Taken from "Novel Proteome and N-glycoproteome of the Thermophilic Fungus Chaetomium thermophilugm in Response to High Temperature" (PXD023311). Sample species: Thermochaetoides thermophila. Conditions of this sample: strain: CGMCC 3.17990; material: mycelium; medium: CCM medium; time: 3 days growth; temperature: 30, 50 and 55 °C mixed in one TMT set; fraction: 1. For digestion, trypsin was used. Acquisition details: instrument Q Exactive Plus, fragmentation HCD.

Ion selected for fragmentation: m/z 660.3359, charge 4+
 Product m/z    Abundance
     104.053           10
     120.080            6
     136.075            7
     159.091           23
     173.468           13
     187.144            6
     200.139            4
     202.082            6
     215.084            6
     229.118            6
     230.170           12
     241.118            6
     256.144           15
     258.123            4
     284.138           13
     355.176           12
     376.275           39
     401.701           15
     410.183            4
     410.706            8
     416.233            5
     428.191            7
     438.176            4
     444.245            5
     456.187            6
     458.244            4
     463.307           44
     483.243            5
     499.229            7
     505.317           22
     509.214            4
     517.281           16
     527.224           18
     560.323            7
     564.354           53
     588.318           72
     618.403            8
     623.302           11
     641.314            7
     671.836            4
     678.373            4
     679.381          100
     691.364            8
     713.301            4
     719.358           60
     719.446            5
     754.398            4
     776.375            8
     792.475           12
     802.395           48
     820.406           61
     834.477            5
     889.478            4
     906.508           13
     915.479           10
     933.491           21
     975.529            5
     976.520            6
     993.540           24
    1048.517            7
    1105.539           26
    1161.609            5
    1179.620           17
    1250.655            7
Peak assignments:
376.275 → y1
463.307 → y2
564.354 → y3
679.381 → y4
906.508 → y6
993.540 → y7
1179.620 → y8
1250.655 → y9
416.233 → b2
517.281 → b3
588.318 → b4
719.358 → b5
820.406 → b6
933.491 → b7
1048.517 → b8
1105.539 → b9
889.478 → y6-17
975.529 → y7-18
976.520 → y7-17
1161.609 → y8-18
802.395 → b6-18
915.479 → b7-18
560.323 → a4
691.364 → a5
202.082 → internal SN
229.118 → internal IN[Deamidated]
256.144 → internal PW-28
258.123 → internal WA
284.138 → internal PW
355.176 → internal PWA
456.187 → internal N[Deamidated]GPW
104.053 → imm. M
159.091 → imm. W
230.170 → whole tag
ID: [TMT6plex]-GETAMTIN[Deamidated]GPWAWSNIDTSK[TMT6plex]
Estimated confidence: 99%
PTMs: a TMT 6/10/11-plex tag on the N-terminus, deamidation on N8 and a TMT 6/10/11-plex tag on K20 | Theoretical neutral mass: 2637.3150 Da | Explained intensity: 77% | Bonds covered: 16 of 19 | Organism: Escherichia coli | Stretches of unproven order: G1-E2, P10-W11, N15-I16